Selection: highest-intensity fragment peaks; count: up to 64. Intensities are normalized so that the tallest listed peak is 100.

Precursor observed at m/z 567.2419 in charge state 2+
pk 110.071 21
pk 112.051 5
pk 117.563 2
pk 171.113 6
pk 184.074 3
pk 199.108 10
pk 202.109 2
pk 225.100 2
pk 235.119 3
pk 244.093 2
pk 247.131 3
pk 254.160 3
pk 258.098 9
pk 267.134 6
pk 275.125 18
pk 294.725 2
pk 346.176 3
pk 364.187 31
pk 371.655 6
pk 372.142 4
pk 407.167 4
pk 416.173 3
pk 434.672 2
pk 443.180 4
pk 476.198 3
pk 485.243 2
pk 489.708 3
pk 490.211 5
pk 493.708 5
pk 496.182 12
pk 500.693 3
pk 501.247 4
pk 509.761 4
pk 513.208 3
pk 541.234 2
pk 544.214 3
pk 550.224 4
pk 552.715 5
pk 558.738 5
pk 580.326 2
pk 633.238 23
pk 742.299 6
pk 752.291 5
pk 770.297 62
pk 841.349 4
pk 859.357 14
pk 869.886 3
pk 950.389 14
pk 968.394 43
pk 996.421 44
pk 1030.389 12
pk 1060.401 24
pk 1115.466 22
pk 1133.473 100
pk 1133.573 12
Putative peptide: HHDQDHPTF
Confidence in the match: 99%
Modified residues: none | Theoretical neutral mass: 1132.4686 Da | Precursor mass error: +0.6 ppm | Intensity explained: 73% | Protein: Alpha-1-antitrypsin (SERPINA1, P01009) | Location: 39-47 | Precursor neutral mass: 1132.469 Da | Residues the ladder does not order: D3-D5
Assignments: imm. H = 110.071 | int PT-CO = 171.113 | int PT = 199.108 | int HP = 235.119 | int DQ = 244.093 | a2 = 247.131 | y2 = 267.134 | b2 = 275.125 | y3-H2O = 346.176 | y3 = 364.187 | b3-H2O = 372.142 | y8-H2O^2 = 489.708 | int HDQD = 496.182 | y4 = 501.247 | b5 = 633.238 | a6 = 742.299 | b6-H2O = 752.291 | b6 = 770.297 | y7-H2O = 841.349 | y7 = 859.357 | b8-H2O = 950.389 | b8 = 968.394 | y8 = 996.421 | p = 1133.473

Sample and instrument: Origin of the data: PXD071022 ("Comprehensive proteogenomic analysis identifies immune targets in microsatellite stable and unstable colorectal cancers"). The origin of the sample is Homo sapiens. Sample conditions: material: primary tumor tissue (colon); clinical group: colorectal adenocarcinoma; extract: HLA class I peptides (W6/32 immunoprecipitation). No protease step here; the peptides were measured undigested. Mass spectrometer used: Orbitrap Ascend.